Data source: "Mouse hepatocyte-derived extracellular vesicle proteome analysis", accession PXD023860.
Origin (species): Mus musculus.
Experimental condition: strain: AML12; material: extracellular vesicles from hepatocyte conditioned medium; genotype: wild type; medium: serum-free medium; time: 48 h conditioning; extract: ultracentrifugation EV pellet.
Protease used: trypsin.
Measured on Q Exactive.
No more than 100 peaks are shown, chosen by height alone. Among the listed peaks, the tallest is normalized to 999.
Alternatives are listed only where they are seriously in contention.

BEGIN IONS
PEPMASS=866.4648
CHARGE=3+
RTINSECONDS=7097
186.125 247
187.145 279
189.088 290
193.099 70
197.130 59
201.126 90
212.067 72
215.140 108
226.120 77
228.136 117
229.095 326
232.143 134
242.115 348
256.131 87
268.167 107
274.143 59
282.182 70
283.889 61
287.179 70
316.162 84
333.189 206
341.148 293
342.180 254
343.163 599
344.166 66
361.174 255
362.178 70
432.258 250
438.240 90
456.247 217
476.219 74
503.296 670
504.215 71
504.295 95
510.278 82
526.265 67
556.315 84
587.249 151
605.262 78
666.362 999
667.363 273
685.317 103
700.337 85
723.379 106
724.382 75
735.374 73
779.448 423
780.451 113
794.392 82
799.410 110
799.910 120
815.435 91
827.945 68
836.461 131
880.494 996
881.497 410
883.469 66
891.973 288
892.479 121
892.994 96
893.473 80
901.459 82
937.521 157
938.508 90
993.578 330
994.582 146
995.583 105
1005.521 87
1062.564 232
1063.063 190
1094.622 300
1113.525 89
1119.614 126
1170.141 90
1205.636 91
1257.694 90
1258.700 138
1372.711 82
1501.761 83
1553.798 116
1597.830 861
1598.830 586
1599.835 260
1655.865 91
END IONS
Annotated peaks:
| m/z | ion |
|---|---|
| 232.143 | y2 |
| 333.189 | y3 |
| 432.258 | y4 |
| 503.296 | y5 |
| 666.362 | y6 |
| 779.448 | y7 |
| 880.494 | y8 |
| 993.578 | y9 |
| 1094.622 | y10 |
| 1257.694 | y11 |
| 1372.711 | y12 |
| 1597.830 | y15 |
| 799.410 | y15++ |
| 891.973 | y16++ |
| 1062.564 | y19++ |
| 189.088 | b2 |
| 361.174 | b4 |
| 815.435 | b8 |
| 316.162 | y3-NH3 |
| 883.469 | y16-NH3++ |
| 242.115 | b3-H2O |
| 343.163 | b4-H2O |
| 456.247 | b5-H2O |
| 685.317 | b7-NH3 |
| 794.392 | b15-NH3++ |
| 901.459 | b17-NH3++ |
| 187.145 | int TI-CO |
| 197.130 | int TI-H2O |
| 201.126 | int VT |
| 215.140 | int TI |
| 226.120 | int PGA |
| 228.136 | int IN |
| 229.095 | int NN |
| 256.131 | int TAT-H2O |
| 274.143 | int TAT |
| 341.148 | int PGAD |
| 342.180 | int INN |
| 504.215 | int PGADY |
| 605.262 | int PGADYT |
| 344.166 | b4-H2O isotope |
| 362.178 | b4 isotope |
| 504.295 | y5 isotope |
| 667.363 | y6 isotope |
| 780.451 | y7 isotope |
| 799.910 | y15++ isotope |
| 881.497 | y8 isotope |
| 892.479 | y16++ isotope |
| 994.582 | y9 isotope |
| 995.583 | y9 2nd isotope |
| 1063.063 | y19++ isotope |
| 1258.700 | y11 isotope |
| 1598.830 | y15 isotope |
| 1599.835 | y15 2nd isotope |
Likeliest peptide: STATINNIK[Carbamidomethyl]PGADYTITLYAVTGR (0.90)
Matched intensity: 81%; Bonds covered: 16 of 23; Taxon: Mus musculus